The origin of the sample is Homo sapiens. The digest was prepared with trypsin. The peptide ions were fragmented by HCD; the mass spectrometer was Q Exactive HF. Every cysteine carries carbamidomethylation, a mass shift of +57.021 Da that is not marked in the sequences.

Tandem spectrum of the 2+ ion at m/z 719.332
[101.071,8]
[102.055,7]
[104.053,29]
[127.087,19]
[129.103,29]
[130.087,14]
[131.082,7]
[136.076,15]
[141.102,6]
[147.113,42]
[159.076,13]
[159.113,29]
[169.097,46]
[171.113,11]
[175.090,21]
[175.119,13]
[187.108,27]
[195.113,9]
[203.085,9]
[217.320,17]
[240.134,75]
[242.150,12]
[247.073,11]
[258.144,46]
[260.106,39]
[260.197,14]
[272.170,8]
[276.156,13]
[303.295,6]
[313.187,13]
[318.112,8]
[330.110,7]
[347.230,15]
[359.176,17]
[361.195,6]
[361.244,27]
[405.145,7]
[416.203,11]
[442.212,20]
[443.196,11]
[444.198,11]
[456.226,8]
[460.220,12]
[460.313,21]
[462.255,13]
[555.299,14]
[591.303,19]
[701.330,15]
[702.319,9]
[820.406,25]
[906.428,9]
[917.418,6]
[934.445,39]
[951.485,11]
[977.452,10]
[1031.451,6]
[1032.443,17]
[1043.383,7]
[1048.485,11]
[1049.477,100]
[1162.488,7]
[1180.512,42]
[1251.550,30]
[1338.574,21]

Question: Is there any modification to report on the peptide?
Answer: Yes, it bears deamidation on N10.

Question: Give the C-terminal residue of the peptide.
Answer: Lysine, symbol K.

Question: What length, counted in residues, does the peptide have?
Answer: 13 residues in total.

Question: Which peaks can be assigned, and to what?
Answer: 147.113 is y1, 260.197 is y2, 347.230 is y3, 462.255 is y4, 591.303 is y5, 820.406 is y7, 934.445 is y8, 1049.477 is y9, 1180.512 is y10, 1251.550 is y11, 1338.574 is y12, 187.108 is b2, 258.144 is b3, 129.103 is y1-H2O, 130.087 is y1-NH3, 917.418 is y8-NH3, 1032.443 is y9-NH3, 169.097 is b2-H2O, 240.134 is b3-H2O, 159.113 is a2, 131.082 is internal SA-CO, 159.076 is internal SA, 175.090 is internal AM-CO, 203.085 is internal AM, 247.073 is internal MD, 318.112 is internal AMD, 405.145 is internal SAMD, 101.071 is imm. Q, 102.055 is imm. E, 104.053 is imm. M

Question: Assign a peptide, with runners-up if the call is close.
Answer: VSAMDNTQEN(deam)SLK (99%)

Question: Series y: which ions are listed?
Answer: y1, y2, y3, y4, y5, y7, y8, y9, y10, y11 and y12.

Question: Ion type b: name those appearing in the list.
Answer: b2 and b3.